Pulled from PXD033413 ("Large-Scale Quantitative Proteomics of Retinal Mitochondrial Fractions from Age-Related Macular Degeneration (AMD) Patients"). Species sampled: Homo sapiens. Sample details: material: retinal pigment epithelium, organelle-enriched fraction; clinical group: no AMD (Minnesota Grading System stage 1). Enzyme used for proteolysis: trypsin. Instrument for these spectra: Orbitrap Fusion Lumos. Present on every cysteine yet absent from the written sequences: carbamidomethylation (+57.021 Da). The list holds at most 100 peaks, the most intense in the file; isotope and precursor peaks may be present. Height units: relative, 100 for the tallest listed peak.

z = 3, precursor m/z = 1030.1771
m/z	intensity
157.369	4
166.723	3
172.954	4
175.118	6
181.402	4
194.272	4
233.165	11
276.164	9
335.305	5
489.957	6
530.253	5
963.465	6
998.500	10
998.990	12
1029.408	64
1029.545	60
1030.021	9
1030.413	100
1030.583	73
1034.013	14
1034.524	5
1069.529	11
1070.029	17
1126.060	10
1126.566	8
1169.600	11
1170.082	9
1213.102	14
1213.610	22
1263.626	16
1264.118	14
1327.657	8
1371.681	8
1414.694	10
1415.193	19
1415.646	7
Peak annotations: 175.12 (y(1)), 233.17 (a(2)), 276.16 (y(2)), 998.50 (y(21)^2), 1034.01 (y(22)^2), 1069.53 (y(23)^2), 1070.03 (y(23)^2+i), 1126.06 (y(24)^2), 1126.57 (y(24)^2+i), 1169.60 (y(25)^2), 1170.08 (b(26)-17^2), 1213.10 (y(26)^2), 1213.61 (y(26)^2+i), 1263.63 (y(27)^2), 1264.12 (y(27)^2+i), 1327.66 (y(29)^2), 1414.69 (y(31)^2), 1415.19 (y(31)^2+i)
Putative peptide: FLSSGATSSLAAAGAGATTRPPPAQSPTGSDTR
How sure: probable
PTMs: none; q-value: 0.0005; Protein match: Anoctamin-8 (ANO8, Q9HCE9); Location: 988-1020; Precursor neutral mass: 3087.509 Da